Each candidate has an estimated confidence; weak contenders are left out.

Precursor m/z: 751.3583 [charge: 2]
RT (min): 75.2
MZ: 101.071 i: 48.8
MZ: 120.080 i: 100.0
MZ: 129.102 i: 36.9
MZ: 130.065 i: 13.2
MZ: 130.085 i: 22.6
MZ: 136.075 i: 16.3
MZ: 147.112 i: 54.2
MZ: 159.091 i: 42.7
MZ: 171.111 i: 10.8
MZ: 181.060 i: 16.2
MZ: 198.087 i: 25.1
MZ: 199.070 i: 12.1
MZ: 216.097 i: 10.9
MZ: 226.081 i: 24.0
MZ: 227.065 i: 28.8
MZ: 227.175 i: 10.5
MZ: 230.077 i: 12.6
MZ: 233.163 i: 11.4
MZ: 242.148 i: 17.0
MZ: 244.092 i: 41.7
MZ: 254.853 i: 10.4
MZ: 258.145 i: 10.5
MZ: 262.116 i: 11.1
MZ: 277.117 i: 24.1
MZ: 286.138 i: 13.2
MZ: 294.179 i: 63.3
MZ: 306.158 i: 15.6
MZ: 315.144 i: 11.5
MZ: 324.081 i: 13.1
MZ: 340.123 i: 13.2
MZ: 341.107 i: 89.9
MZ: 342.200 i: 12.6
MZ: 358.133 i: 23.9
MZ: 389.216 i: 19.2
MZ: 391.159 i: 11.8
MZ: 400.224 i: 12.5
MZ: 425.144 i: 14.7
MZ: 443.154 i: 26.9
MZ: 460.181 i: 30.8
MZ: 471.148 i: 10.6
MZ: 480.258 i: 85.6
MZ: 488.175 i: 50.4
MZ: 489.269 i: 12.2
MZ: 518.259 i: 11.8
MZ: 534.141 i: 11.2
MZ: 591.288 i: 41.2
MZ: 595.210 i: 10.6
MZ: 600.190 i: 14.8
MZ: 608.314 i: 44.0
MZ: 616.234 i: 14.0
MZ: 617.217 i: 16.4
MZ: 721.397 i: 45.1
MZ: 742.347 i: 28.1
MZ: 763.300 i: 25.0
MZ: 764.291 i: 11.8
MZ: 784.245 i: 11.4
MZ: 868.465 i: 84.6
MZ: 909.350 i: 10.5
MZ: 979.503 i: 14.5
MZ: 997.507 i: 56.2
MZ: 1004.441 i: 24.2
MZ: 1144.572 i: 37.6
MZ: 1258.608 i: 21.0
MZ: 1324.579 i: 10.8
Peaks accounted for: 120.080 is F immonium, 341.107 is b3-NH3, 480.258 is y3, 868.465 is y6, 294.179 is y2, 997.507 is y7, 147.112 is y1, 488.175 is b4-NH3, 101.071 is a1, 721.397 is y5, 608.314 is y4, 159.091 is W immonium, 244.092 is b2, 591.288 is y4-NH3, 1144.572 is y8, 129.102 is y1-H2O, 227.065 is b2-NH3, 742.347 is parent-H2O²⁺, 763.300 is b6-H2O, 1004.441 is b8-H2O, 277.117 is internal FE, 226.081 is b2-H2O, 358.133 is b3, 130.085 is y1-NH3, 1258.608 is y9, 389.216 is internal FLQ, 242.148 is internal LQ, 617.217 is b5-NH3, 979.503 is y7-H2O, 616.234 is b5-H2O, 340.123 is b3-H2O, 230.077 is internal DN, 764.291 is b6-NH3, 518.259 is internal EFLQ, 391.159 is internal NFE, 315.144 is internal QW, 262.116 is internal NF, 216.097 is a2
Hits:
1) QDNFEFLQWFK	secure
PTMs: none; Chemical formula: C73H96N16O19; Precursor error: -1.1 ppm; Protein match: Microtubule-associated protein RP/EB family member 1-like (LOC116288783, A0A6P8H7L8); Order taken from the database: Q1-D2

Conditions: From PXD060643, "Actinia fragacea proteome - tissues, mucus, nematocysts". Sample origin: Actinia fragacea. Sample conditions: extract: SDT buffer protein extract, trypsin digest. Enzymatic digestion was performed using trypsin. Note that the instrument was Q Exactive HF.